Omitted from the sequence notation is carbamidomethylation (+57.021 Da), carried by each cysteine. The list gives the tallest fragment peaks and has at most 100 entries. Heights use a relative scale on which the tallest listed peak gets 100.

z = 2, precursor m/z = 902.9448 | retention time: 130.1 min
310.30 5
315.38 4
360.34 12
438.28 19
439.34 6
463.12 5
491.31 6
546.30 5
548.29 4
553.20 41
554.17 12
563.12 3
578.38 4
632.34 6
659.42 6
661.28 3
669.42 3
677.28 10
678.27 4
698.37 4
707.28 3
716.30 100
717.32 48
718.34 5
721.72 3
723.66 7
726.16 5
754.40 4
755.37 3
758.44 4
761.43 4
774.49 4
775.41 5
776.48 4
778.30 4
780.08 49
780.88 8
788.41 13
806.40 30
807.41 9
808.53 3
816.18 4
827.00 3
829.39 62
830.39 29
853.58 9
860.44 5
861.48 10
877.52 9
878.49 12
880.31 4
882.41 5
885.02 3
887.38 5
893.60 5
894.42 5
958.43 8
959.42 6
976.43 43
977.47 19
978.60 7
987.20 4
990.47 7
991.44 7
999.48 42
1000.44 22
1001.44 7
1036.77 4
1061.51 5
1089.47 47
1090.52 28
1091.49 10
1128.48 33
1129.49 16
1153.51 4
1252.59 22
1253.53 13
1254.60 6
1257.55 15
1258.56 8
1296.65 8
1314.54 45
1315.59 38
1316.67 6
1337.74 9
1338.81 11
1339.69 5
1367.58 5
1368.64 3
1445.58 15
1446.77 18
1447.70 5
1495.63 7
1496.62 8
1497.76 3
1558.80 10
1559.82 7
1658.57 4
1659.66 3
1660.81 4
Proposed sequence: VFLMGEEVALYDGAYK (confident, 99%)
Calculated mass: 1803.8753 Da
Precursor mass error: -0.2 ppm
Backbone bonds with an ion: 12 of 15
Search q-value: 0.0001
Observed mass: 1803.875 Da
Matched peaks: {"716.30": "y6+", "829.39": "y7+", "780.08": "y14++", "717.32": "y6+ 13C", "1089.47": "b10+", "1314.54": "y12+", "976.43": "b9+", "999.48": "y9+", "553.20": "y5+", "1315.59": "y12+ 13C", "1128.48": "y10+", "806.40": "b7+", "830.39": "y7+ 13C", "1090.52": "b10+ 13C", "1000.44": "y9+ 13C", "1252.59": "b11+", "977.47": "b9+ 13C", "438.28": "y4+", "1129.49": "y10+ 13C", "1445.58": "y13+", "1257.55": "y11+", "788.41": "b7-H2O+", "1253.53": "b11+ 13C", "360.34": "b3+", "554.17": "y5+ 13C", "1558.80": "y14+", "677.28": "b6+", "853.58": "y15++", "807.41": "b7+ 13C", "1296.65": "y12-H2O+", "958.43": "b9-H2O+", "1496.62": "b14+ 13C", "1258.56": "y11+ 13C", "1495.63": "b14+", "1559.82": "y14+ 13C", "491.31": "b4+", "659.42": "b6-H2O+", "439.34": "y4+ 13C", "959.42": "b9-H2O+ 13C", "882.41": "y8-H2O+", "887.38": "b8-H2O+", "1367.58": "b12+", "1061.51": "a10+", "548.29": "b5+", "698.37": "y6-H2O+", "778.30": "a7+", "678.27": "b6+ 13C", "1368.64": "b12+ 13C"}

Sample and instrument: The material is from Magallana gigas. Sample conditions: material: gill mitochondria; extract: phosphoprotein-enriched mitochondrial proteins. The digesting enzyme was trypsin. Fragmentation | CID. The fragment scans are low resolution (about ±0.5 m/z).